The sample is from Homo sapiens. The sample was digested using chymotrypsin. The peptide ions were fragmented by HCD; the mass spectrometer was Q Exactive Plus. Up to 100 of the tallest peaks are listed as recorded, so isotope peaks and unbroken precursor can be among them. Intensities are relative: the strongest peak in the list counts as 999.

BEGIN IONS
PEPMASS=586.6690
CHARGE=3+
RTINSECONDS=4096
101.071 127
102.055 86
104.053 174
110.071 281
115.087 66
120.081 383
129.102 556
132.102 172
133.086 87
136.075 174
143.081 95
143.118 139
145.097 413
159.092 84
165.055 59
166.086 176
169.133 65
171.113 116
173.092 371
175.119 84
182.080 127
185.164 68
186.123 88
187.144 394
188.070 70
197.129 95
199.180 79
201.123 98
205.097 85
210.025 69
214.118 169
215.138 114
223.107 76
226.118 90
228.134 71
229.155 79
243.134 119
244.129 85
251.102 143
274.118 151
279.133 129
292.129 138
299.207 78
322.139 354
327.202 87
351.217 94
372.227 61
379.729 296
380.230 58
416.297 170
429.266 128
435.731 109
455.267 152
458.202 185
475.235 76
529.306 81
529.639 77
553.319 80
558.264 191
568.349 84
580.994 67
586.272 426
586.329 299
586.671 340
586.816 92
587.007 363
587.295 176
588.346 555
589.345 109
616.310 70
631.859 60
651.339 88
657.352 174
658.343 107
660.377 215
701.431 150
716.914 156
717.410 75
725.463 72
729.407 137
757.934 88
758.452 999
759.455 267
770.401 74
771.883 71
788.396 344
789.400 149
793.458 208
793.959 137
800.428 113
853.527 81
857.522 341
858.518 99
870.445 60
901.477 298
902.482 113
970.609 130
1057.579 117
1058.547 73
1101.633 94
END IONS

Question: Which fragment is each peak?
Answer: Imm-E = 102.055 | Imm-M = 104.053 | a2 = 145.097 | b2 = 173.092 | y1 = 175.119 | b3-H2O = 226.118 | GIG internal = 228.134 | b3 = 244.129 | VGIG internal = 327.202 | y6 2+ = 351.217 | y7 2+ = 379.729 | y7 2+ 13C = 380.230 | y3 = 416.297 | y8 2+ = 429.266 | y15 3+ = 529.306 | y15 3+ 13C = 529.639 | precursor-NH3 3+ = 580.994 | precursor 3+ = 586.671 | precursor 3+ 13C = 587.007 | y5 = 588.346 | y5 13C = 589.345 | b7 = 657.352 | y6 = 701.431 | y14 2+ = 757.934 | y7 = 758.452 | y7 13C = 759.455 | b8 = 788.396 | b8 13C = 789.400 | y15 2+ = 793.458 | y15 2+ 13C = 793.959 | y8 = 857.522 | y8 13C = 858.518 | b9 = 901.477 | b9 13C = 902.482 | y9 = 970.609 | b11 = 1057.579 | y10 = 1101.633

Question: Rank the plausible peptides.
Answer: TAAGKEVMLVGIGDKIR [99%]